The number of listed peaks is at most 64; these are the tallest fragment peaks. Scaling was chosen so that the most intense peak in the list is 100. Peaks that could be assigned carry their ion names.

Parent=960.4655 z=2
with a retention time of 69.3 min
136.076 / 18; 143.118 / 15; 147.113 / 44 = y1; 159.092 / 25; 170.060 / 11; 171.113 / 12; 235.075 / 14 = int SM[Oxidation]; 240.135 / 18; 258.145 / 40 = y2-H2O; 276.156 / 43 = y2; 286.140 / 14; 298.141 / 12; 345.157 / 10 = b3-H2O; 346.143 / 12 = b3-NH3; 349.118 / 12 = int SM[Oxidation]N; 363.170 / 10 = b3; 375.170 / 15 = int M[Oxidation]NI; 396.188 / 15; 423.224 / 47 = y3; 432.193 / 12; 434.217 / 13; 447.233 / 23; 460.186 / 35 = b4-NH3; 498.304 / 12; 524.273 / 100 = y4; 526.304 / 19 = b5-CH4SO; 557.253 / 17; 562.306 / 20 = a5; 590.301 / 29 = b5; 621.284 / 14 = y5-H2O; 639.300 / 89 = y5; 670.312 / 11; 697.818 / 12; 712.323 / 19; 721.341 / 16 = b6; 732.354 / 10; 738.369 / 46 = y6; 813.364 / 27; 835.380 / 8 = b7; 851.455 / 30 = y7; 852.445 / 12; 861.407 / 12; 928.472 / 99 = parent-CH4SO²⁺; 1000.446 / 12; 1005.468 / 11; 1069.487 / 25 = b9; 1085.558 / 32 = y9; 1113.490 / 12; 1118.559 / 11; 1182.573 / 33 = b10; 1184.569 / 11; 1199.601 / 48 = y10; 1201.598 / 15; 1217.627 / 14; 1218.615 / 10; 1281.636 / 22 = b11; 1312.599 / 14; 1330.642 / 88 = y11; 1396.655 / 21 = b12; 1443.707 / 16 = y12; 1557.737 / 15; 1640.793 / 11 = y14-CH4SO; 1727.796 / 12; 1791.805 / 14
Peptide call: KSM[Oxidation]NIMNSFLVDTFEK
Probability correct: 0.99
Alternatives: n/a
Modifications: oxidation on M3
Molecular formula: C84H134N20O27S2
Cleavages seen: 12 of 15
Taxon: Plasmodium falciparum
Order not shown by the fragments: K1-M3, S8-F9

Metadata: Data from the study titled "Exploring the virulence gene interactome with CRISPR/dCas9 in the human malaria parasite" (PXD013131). The material is from Plasmodium falciparum 3D7. The sample: strain: 3D7. The sample was digested using trypsin. Instrument = Q Exactive HF-X; fragmentation = HCD.